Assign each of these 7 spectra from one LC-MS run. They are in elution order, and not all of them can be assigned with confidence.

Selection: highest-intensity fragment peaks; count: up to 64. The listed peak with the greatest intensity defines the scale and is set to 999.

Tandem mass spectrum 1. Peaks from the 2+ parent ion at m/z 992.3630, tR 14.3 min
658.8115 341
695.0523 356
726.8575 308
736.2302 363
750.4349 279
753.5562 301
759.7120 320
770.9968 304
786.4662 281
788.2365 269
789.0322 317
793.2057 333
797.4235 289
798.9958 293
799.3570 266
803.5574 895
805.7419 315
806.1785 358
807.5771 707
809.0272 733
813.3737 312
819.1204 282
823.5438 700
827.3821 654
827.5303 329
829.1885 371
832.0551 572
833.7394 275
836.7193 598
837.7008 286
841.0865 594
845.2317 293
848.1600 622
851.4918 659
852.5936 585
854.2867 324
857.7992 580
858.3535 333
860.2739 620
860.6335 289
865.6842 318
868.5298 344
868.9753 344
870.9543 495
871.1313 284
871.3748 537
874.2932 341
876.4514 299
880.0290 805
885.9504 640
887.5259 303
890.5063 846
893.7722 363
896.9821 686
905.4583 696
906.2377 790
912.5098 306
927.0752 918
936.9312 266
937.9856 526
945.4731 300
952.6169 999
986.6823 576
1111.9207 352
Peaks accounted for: -
Ranking: not identified
Precursor neutral mass: 1982.711 Da

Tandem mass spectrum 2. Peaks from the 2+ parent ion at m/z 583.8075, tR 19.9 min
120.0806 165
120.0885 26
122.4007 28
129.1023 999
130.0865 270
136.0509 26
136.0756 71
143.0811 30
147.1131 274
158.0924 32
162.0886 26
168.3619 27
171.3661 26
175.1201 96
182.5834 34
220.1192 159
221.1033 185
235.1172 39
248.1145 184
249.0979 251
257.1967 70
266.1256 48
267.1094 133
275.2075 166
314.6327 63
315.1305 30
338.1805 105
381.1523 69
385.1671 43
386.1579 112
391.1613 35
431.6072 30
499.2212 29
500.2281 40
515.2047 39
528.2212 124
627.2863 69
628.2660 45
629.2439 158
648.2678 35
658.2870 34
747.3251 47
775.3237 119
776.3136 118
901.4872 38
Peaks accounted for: -
Ranking: no reliable match
Precursor neutral mass: 1165.600 Da

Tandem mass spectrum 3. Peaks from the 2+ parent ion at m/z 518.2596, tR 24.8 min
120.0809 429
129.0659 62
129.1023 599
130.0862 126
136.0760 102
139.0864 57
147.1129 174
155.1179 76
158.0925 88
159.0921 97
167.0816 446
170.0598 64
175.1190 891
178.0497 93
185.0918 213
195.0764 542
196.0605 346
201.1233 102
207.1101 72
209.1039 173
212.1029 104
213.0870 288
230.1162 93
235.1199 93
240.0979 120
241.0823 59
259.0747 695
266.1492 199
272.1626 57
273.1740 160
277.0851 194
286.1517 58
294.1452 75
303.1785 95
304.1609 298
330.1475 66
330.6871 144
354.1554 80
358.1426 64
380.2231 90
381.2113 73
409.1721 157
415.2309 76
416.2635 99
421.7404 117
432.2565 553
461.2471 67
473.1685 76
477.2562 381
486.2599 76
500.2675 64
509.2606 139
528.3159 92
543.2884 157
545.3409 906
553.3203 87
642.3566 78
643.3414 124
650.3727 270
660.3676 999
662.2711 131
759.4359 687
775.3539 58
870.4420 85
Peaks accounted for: 660.3676 = y5 | 545.3409 = y4 | 175.1190 = y1 | 259.0747 = b2-H2O | 759.4359 = y6 | 432.2565 = y3 | 304.1609 = y2 | 213.0870 = b2-CH4SO | 277.0851 = b2 | 273.1740 = y4++ | 330.6871 = y5++ | 509.2606 = precursor-H2O++ | 643.3414 = y5-NH3 | 528.3159 = y4-NH3 | 380.2231 = y6++ | 158.0925 = y1-NH3 | 642.3566 = y5-H2O | 473.1685 = b4-H2O | 486.2599 = precursor-CH4SO++ | 415.2309 = y3-NH3 | 358.1426 = b3-H2O | 286.1517 = y2-H2O
Ranking:
1. EM(ox)VDLKER (very high, 98%)
Cleavages seen: 6 of 7; Precursor neutral mass: 1034.505 Da; Order taken from the database: E1-M2

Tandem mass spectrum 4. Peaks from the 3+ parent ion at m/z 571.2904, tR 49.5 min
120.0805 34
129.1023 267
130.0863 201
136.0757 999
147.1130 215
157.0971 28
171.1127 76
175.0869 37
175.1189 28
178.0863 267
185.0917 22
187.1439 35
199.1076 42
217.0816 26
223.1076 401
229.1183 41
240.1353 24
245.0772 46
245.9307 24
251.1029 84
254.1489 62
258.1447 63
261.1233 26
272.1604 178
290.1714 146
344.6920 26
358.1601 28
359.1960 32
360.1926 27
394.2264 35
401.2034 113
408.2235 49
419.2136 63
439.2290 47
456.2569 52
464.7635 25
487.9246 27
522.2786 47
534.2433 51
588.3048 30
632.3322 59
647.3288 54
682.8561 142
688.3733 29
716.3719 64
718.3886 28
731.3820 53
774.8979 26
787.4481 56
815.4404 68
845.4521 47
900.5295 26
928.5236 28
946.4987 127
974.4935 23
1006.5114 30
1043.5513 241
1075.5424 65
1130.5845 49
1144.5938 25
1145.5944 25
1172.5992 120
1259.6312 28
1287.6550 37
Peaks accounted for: -
Ranking: none found
Precursor neutral mass: 1710.849 Da

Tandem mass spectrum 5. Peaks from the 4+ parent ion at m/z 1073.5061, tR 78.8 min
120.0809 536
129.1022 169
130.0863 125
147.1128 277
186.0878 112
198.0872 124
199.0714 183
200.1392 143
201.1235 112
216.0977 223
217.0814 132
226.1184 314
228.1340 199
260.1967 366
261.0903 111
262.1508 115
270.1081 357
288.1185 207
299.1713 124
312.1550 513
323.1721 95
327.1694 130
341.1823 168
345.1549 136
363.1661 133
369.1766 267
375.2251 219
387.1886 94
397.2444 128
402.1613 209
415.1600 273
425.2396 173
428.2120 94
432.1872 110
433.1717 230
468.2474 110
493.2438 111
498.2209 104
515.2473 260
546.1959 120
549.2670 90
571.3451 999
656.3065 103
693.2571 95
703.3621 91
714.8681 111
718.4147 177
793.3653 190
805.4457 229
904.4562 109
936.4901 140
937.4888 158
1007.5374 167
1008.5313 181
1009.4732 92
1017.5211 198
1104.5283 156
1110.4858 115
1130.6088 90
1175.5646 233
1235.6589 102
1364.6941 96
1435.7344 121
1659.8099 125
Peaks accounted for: -
Ranking: unidentified
Precursor neutral mass: 4289.995 Da

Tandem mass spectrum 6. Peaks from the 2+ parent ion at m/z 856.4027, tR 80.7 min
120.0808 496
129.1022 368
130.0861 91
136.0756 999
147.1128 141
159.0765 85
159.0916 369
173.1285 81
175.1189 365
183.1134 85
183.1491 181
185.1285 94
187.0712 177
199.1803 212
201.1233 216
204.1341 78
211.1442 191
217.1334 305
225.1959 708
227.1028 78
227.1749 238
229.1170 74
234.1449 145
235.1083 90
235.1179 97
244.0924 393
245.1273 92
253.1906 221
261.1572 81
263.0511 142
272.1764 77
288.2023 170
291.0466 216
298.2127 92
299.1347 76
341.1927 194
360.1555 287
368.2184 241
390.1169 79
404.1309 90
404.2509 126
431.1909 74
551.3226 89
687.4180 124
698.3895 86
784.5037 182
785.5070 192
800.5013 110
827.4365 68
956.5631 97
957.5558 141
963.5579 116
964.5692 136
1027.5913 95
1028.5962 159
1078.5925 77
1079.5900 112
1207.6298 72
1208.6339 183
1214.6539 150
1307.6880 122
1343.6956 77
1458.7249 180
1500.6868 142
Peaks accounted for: 136.0756 = imm(Y) | 120.0808 = imm(F) | 129.1022 = y1-H2O | 234.1449 = y2 | 147.1128 = y1 | 404.2509 = y4 | 130.0861 = y1-NH3 | 551.3226 = y5 | 698.3895 = y6 | 827.4365 = y7
Ranking:
1. SGYPFDAFEFFGISK (high, 90%)
Cleavages seen: 6 of 14; Precursor neutral mass: 1710.791 Da; Order taken from the database: S1-F8, G12-I13

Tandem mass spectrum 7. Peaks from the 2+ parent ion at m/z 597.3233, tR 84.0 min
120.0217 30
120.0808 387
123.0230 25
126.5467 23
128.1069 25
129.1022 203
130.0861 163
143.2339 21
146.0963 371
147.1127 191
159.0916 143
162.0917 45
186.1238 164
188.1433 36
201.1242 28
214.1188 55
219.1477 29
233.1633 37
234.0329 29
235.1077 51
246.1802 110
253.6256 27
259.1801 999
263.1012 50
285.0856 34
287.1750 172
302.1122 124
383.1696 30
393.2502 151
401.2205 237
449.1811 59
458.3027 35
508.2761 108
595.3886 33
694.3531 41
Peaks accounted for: -
Ranking: unassigned
Precursor neutral mass: 1192.632 Da

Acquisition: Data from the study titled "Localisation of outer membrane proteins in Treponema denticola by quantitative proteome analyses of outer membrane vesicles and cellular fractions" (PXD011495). Sample source (organism): Treponema denticola ATCC 35405. Label-free proteomics of Treponema denticola outer membrane vesicles and cellular fractions to localise outer membrane proteins and lipoproteins. Whole cell samples are compared with other fractions across replicates. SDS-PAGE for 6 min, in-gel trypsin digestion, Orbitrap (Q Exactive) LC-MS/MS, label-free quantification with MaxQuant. Recorded for this sample: strain: ATCC 35405. enzyme=trypsin. The mass spectrometer used for acquisition was Q Exactive.